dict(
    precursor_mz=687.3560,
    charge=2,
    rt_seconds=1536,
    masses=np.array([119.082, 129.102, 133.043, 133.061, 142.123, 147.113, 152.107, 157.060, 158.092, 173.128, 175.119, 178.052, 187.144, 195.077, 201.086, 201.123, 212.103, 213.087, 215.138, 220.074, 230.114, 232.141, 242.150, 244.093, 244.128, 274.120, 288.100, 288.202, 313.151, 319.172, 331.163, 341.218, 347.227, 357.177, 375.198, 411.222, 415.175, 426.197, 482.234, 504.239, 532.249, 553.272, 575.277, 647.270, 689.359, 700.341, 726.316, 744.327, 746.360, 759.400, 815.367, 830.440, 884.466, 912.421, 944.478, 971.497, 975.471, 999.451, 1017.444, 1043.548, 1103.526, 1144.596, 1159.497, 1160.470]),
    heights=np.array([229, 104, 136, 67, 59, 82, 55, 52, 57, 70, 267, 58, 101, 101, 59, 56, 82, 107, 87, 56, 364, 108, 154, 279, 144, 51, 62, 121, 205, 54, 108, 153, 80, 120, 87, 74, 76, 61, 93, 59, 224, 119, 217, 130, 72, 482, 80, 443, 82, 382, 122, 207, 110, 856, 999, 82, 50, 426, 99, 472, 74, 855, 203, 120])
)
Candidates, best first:
1. TQTVNAAIAEAER	0.99
Modified residues: none
Formula: C56H96N18O22
Monoisotopic mass: 1372.6947 Da
Precursor error: +2.0 ppm
Explained intensity: 40%
Cleavages seen: 9 of 12
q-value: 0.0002
Protein match: Flotillin-2 isoform X1 (726243, A0A7M7GX08)
Protein's organism: Apis mellifera
Precursor neutral mass: 1372.697 Da
Peak labels: y9 944.48, y11 1144.60, y10 1043.55, y7 759.40, b2 230.11, y1 175.12, y5 575.28, y8 830.44, b3-H2O 313.15, b3 331.16, b2-NH3 213.09, y3 375.20, b2-H2O 212.10, y4 504.24, y1-NH3 158.09
Likely co-fragmented peptide: LTC[Carbamidomethyl]SPDFAYGSR (2+, m/z 687.31): b2 215.14, y3 319.17, y4 482.23, y5 553.27, y6 700.34, y7 815.37, y8 912.42, y9 999.45

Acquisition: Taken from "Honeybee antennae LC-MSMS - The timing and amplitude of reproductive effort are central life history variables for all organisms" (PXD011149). The sample was obtained from Apis mellifera. The peptides come from proteins digested with trypsin. Instrument used: Q Exactive.